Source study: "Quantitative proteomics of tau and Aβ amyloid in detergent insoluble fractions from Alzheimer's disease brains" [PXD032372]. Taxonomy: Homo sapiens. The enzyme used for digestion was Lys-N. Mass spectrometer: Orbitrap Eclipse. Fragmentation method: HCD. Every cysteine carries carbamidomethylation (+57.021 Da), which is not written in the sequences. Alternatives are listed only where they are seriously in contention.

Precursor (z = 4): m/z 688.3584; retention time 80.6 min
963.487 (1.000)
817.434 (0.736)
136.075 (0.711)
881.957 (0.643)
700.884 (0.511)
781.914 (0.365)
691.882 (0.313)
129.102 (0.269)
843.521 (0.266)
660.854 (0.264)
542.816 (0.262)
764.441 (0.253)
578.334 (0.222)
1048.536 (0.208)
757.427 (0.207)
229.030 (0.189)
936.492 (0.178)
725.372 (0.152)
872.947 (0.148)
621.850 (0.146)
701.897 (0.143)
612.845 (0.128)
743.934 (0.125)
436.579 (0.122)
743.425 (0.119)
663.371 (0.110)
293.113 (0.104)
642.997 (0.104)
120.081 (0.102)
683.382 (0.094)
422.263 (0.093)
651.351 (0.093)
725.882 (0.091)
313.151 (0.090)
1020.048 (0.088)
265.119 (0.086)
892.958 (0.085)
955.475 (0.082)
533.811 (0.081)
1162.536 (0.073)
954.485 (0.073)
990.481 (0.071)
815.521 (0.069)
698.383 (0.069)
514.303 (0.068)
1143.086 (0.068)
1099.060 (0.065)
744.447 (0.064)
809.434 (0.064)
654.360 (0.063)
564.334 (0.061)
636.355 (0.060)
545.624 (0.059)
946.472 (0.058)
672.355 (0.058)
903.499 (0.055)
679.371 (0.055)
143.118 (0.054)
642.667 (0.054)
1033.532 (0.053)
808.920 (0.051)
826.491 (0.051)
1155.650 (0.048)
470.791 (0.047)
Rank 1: KGLFRAAVPSGASTGIYEALELRDND (probable)
Modified residues: none
Explained intensity: 34%
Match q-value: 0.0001
Taxon: Homo sapiens
Order taken from the database: K1-A7, T14-G15, Y17-D26
Interpreted peaks:
| m/z | ion |
|---|---|
| 120.081 | imm. F |
| 136.075 | imm. Y |
| 313.151 | internal PSGA |
| 422.263 | b8²⁺ |
| 470.791 | b9²⁺ |
| 514.303 | b10²⁺ |
| 533.811 | b11-H2O²⁺ |
| 542.816 | b11²⁺ |
| 578.334 | b12²⁺ |
| 612.845 | b13-H2O²⁺ |
| 621.850 | b13²⁺ |
| 663.371 | b14-H2O²⁺ |
| 691.882 | b15-H2O²⁺ |
| 700.884 | b15²⁺ |
| 744.447 | b7 |
| 757.427 | b16²⁺ |
| 815.521 | a8 |
| 826.491 | b8-NH3 |
| 843.521 | b8 |